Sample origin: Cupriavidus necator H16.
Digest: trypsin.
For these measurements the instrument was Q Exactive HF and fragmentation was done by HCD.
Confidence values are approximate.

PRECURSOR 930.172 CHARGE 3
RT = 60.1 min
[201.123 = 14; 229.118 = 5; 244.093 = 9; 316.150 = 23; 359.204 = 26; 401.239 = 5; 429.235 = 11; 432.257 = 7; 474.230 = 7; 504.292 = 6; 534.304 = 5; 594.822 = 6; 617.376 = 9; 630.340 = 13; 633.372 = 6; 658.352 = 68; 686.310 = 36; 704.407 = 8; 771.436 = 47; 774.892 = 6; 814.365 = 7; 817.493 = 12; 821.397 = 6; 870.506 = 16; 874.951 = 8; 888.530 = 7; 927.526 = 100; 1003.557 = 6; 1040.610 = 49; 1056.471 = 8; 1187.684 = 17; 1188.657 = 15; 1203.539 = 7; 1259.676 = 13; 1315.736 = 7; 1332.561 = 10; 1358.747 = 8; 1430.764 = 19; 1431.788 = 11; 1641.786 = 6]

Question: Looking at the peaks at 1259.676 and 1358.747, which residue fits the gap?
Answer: A gap of 99.071 fits valine (V), residue mass 99.068.

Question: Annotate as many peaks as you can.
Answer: 432.257 (y4), 658.352 (y6 +PE), 771.436 (y7 +L), 870.506 (y8 +V), 927.526 (y9 +G), 1040.610 (y10 +I), 1187.684 (y11 +F), 1315.736 (y12 +Q), 1430.764 (y13 +D), 201.123 (b2 +SI), 534.304 (b5 +PHV), 633.372 (b6 +V), 704.407 (b7 +A), 817.493 (b8 +I), 888.530 (b9 +A), 1003.557 (b10 +D), 594.822 (b12^2 +GQ), 1259.676 (b13 +A), 630.340 (b13^2), 1358.747 (b14 +V), 874.951 (b17^2 +DQF), 244.093 (internal-DQ), 504.292 (internal-PHVVA), 617.376 (internal-PHVVAI)

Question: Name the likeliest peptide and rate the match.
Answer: {"SIPHVVAIADGQAVDQFIGVLPESGLR": 0.99}

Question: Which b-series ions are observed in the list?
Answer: b2, b5, b6, b7, b8, b9, b10, b12, b13, b14 and b17.

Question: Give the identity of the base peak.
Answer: The ion y9 gives the peak at m/z 927.526; it corresponds to the last 9 residues (GVLPESGLR), charge 1+.

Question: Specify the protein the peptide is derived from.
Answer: Thioredoxin (trxA, Q0K7Z7), residues 73 to 99.

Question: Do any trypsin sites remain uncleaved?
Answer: It has none.